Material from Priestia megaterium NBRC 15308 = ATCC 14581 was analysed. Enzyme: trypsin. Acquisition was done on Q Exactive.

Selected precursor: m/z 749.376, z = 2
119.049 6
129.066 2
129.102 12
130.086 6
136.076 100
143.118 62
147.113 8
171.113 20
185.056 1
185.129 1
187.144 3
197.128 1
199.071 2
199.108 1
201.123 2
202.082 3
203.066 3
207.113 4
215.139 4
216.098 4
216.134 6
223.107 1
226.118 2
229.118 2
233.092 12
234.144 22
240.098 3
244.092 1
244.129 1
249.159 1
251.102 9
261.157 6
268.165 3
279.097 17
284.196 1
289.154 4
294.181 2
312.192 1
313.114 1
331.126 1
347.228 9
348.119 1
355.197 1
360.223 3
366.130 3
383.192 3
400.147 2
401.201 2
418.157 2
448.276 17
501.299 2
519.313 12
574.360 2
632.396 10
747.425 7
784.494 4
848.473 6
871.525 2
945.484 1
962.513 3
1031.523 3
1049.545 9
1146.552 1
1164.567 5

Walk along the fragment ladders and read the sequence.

The 2+ precursor at m/z 749.376 corresponds to a neutral mass of 1496.737 Da.

y series from the C-terminal end, starting value H2O + H+ (19.018):
y1 147.113: +128.095 = K
y2 234.144: +87.031 = S
y3 347.228: +113.084 = L/I
y4 448.276: +101.048 = T
y5 519.313: +71.037 = A
y6 632.396: +113.083 = L/I
y7 747.425: +115.029 = D
y8 848.473: +101.048 = T
y9 962.513: +114.040 = N
y10 1049.545: +87.032 = S
y11 1164.567: +115.022 = D
MH+ exceeds the last y ion by 333.18, corresponding to unidentified residues

Sequence with mass gaps: <gap 333.18>DSNTDLATLSK. Mass does not tell L from I, so L stands for either.

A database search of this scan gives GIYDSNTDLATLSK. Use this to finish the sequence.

- GIY: calculated 333.169, observed 333.18
Its calculated mass is 1496.736 Da, and the precursor gives 1496.737.

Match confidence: very high, 99%
Fragment matches:
y1-H2O+	129.102
y1-NH3+	130.086
immonium Y	136.076
a2+	143.118
y1+	147.113
b2+	171.113
int DS-H2O	185.056
int LA	185.129
int TL-CO	187.144
int TL-H2O	197.128
int LS	201.123
int SN	202.082
int DS	203.066
int TL	215.139
int NT	216.098
y2-H2O+	216.134
int DL	229.118
y2+	234.144
int YD-CO	251.102
int YD	279.097
int NTD-H2O	313.114
int NTD	331.126
y3+	347.228
int YDS-H2O	348.119
int YDS	366.130
int TDLA	401.201
int DSNT	418.157
y4+	448.276
y5-H2O+	501.299
y5+	519.313
y6+	632.396
y7+	747.425
y8+	848.473
y9-NH3+	945.484
y9+	962.513
y10+	1049.545
y11-H2O+	1146.552
y11+	1164.567
Likely interfering peptide: AVLTNESPITIVNK, charge 2, m/z 749.93; its peaks: y2+ 261.157, b3+ 284.196, y3+ 360.223, y7+ 784.494, y8+ 871.525